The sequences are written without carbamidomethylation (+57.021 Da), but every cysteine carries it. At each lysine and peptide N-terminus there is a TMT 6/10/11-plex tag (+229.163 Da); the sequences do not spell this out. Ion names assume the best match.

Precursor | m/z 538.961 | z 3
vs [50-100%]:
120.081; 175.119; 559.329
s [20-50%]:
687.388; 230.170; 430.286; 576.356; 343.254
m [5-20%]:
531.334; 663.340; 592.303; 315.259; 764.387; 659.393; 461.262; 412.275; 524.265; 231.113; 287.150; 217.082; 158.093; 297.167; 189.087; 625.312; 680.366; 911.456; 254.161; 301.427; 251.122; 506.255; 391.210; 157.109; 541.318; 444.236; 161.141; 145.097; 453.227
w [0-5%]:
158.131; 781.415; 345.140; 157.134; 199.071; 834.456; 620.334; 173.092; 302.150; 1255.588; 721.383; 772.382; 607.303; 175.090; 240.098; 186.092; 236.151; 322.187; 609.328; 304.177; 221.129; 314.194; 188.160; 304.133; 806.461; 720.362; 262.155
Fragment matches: y1+ (175.119), y4+ (609.328), y5+ (680.366), y6+ (781.415), y6++ (391.210), b1+ (343.254), b2+ (430.286), b3+ (559.329), b4+ (687.388), b5+ (834.456), y1-H2O+ (157.109), y1-NH3+ (158.093), y2-NH3+ (314.194), y3-NH3+ (461.262), y4-NH3+ (592.303), y5-NH3+ (663.340), y6-NH3+ (764.387), y7-NH3+ (911.456), y10-NH3+ (1255.588), b2-H2O+ (412.275), b3-H2O+ (541.318), a1+ (315.259), a3+ (531.334), a4+ (659.393), a5+ (806.461), internal TA-CO (145.097), internal TA (173.092), internal SE-CO (189.087), internal SE-H2O (199.071), internal SE (217.082), internal TAM (304.133), internal FR (304.177), internal SEQ (345.140), internal AMFR (506.255), immonium F (120.081), tag ion (230.170)
Match: ISEQFTAMFRR [99%]
Elemental formula: C69[13C]4H116N19[15N]O19S
Backbone bonds with an ion: 8 of 10
Neutral mass: 1613.861 Da

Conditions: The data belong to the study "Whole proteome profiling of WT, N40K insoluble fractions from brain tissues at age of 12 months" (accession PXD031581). Derived from Mus musculus. The digesting enzyme was trypsin. Instrument: Q Exactive HF (fragmentation by HCD).